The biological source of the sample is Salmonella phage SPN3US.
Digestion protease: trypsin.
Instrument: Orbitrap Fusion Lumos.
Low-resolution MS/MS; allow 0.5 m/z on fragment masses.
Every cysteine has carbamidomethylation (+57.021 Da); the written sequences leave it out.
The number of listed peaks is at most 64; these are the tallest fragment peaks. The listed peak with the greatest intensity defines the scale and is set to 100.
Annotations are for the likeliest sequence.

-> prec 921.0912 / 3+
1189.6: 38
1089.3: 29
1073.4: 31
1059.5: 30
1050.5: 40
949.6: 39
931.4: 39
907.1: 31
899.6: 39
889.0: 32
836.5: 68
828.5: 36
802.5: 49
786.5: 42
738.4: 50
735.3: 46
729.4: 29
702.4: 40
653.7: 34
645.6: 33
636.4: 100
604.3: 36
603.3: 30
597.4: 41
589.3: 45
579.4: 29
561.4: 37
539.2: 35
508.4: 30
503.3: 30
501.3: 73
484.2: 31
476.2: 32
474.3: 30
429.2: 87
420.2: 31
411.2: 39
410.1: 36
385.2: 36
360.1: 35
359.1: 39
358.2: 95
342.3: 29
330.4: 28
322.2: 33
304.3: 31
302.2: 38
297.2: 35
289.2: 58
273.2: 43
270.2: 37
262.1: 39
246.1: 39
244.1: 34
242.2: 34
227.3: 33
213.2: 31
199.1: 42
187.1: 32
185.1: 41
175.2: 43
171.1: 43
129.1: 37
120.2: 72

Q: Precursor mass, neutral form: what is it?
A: Applying (m/z − 1.00728) × 3 yields 2760.252 Da.

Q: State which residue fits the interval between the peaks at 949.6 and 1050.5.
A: Measured gap 100.9 versus residue mass 101.0: a match to threonine (T).

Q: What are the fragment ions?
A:
ion	m/z
y1	175.2
y2	322.2
y4	508.4
y5	579.4
y6	636.4
y7	735.3
y8	836.5
y9	949.6
y10	1050.5
b3	358.2
b4	429.2
b5	589.3
a3	330.4
y17(2+) or b16(2+)	907.1
imm(F)	120.2

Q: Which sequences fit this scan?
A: [-17.0265]-QFVACQMTPAQYDSTTLTVGAGEFR
How sure: high, 99%
Alternatives: none